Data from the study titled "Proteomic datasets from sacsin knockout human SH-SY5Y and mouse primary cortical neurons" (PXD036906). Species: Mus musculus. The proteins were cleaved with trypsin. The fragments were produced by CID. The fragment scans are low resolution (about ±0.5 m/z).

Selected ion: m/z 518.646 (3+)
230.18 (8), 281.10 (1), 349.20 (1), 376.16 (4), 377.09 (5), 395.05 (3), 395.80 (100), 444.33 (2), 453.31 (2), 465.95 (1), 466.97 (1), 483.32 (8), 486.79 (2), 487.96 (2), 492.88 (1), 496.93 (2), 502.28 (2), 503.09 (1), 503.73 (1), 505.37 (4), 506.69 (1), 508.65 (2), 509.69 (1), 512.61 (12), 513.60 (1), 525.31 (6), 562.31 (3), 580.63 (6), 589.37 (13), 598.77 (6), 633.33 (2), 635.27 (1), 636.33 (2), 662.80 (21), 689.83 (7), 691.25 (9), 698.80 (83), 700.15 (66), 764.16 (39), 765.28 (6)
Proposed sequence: (tmt)-FQGSDGK(tmt)K(tmt) (very strong)
Formula: C61[13C]12H119N14[15N]3O19
Calculated mass: 1552.9182 Da
Share of listed intensity explained: 44%
Protein: KH domain-containing, RNA-binding, signal transduction-associated protein 2 (Khdrbs2, Q9WU01)
Position in protein: 35-42
Measured neutral mass: 1552.916 Da
Stretches of unproven order: G6-K7
What each peak is: y1 = 376.16; y3 2+ = 395.80; y4 2+ = 453.31; y6 2+ = 525.31; y7 2+ = 589.37; b1 = 377.09; b2 = 505.37; b3 = 562.31; b5 = 764.16; p-H2O 3+ = 512.61; b5 isotope = 765.28